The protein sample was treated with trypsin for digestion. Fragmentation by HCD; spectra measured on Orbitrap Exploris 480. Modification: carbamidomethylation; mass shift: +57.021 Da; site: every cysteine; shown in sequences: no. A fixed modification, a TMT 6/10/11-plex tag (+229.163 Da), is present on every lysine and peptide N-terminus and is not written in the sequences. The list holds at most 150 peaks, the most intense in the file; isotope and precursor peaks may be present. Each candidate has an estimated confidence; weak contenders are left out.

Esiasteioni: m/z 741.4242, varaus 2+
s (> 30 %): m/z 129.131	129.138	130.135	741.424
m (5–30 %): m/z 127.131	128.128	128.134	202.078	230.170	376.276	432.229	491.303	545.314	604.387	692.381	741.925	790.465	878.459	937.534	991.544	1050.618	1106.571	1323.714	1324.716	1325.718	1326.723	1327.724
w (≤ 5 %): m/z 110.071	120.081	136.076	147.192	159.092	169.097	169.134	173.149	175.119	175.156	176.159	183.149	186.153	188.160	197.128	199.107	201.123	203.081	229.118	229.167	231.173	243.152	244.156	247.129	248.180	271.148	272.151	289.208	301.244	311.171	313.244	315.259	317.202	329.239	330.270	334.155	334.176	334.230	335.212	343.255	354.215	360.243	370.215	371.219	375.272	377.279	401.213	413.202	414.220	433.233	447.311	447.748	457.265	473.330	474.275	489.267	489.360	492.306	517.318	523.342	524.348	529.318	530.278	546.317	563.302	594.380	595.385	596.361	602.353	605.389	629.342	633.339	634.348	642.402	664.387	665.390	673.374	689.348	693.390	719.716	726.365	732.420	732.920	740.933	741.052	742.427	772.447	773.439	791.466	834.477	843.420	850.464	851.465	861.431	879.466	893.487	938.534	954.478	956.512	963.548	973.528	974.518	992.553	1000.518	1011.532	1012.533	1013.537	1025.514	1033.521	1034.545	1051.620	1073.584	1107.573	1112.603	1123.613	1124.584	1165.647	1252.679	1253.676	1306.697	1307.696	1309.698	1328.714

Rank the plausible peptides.
SDLFWIDK (0.99)

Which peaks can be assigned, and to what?
imm. F 120.081
reporter ion 127.131
reporter ion 128.128
reporter ion 128.134
reporter ion 129.131
reporter ion 129.138
reporter ion 130.135
imm. W 159.092
DL-28 internal 201.123
DL internal 229.118
cleaved tag 230.170
cleaved tag+i 231.173
a1 289.208
b1 317.202
FW internal 334.155
y1 376.276
y1+i 377.279
b2-18 414.220
b2 432.229
b2+i 433.233
y2-17 474.275
y2 491.303
y2+i 492.306
a3 517.318
b3 545.314
b3+i 546.317
y3 604.387
y3+i 605.389
a4 664.387
a4+i 665.390
b4 692.381
b4+i 693.390
parent-18^2 732.420
parent-18^2+i 732.920
parent^2 741.424
parent^2+i 741.925
parent^2+2i 742.427
y4-17 773.439
y4 790.465
y4+i 791.466
a5 850.464
a5+i 851.465
b5 878.459
b5+i 879.466
y5 937.534
y5+i 938.534
a6 963.548
b6-18 973.528
b6 991.544
b6+i 992.553
y6 1050.618
y6+i 1051.620
b7 1106.571
b7+i 1107.573
y7 1165.647

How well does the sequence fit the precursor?
m/z calculated: 741.4239. Resulting error: +0.5 ppm.

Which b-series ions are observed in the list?
b1, b2, b3, b4, b5, b6 and b7.